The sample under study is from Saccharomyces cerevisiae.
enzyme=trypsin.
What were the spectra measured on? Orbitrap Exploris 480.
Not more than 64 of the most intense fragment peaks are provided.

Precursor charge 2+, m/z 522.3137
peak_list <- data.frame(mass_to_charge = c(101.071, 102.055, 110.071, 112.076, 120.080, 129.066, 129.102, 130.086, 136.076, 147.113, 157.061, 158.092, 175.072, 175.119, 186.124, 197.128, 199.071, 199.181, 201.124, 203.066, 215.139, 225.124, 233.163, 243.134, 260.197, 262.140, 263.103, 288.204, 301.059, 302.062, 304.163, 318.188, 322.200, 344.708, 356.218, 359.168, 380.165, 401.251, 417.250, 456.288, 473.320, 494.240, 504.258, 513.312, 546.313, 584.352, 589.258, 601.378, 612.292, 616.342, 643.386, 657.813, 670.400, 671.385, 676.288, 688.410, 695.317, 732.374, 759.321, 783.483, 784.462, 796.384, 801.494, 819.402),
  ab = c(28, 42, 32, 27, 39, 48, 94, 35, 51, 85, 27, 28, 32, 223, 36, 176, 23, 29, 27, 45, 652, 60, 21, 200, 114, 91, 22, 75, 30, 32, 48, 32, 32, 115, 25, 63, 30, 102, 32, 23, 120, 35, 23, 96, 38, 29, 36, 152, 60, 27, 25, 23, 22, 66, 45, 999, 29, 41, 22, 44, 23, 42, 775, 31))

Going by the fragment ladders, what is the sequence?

The 2+ precursor at m/z 522.3137 corresponds to a neutral mass of 1042.613 Da.

Series: y; read from: C-terminus; start: water plus a proton (19.018):
y1 175.119: +156.101 = R
y2 288.204: +113.085 = L/I
y3 473.320: +185.116 = K(+57.02)
y4 601.378: +128.058 = Q
y5 688.410: +87.032 = S
y6 801.494: +113.084 = L/I
Subtract the last y ion from the whole peptide (MH+): 242.13 = a gap consistent with E + L/I, or K + N

b series | from N-terminus | start H+ (1.007):
b2 243.134: +242.127 = a gap consistent with E + L/I, or K + N
b3 356.218: +113.084 = L/I

These steps get as far as (242.127 Da)LSQK(cam)LR, leaving the gaps open. L is written for L/I.

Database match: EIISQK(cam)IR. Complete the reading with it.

EI weighs 242.127, for the gap of 242.127.
Calculated mass 1042.613 Da; observed 1042.613 Da.

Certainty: fairly confident, 90%
Peaks accounted for: y(1) 175.119, y(2) 288.204, y(3) 473.320, y(4) 601.378, y(5) 688.410, y(5)++ 344.708, y(6) 801.494, y(6)++ 401.251, b(2) 243.134, b(3) 356.218, y(1)-NH3 158.092, y(4)-NH3 584.352, y(5)-H2O 670.400, y(5)-NH3 671.385, y(6)-H2O 783.483, y(6)-NH3 784.462, b(2)-H2O 225.124, a(1) 102.055, a(2) 215.139, precursor-H2O++ 513.312, IS internal 201.124, Imm-Q 101.071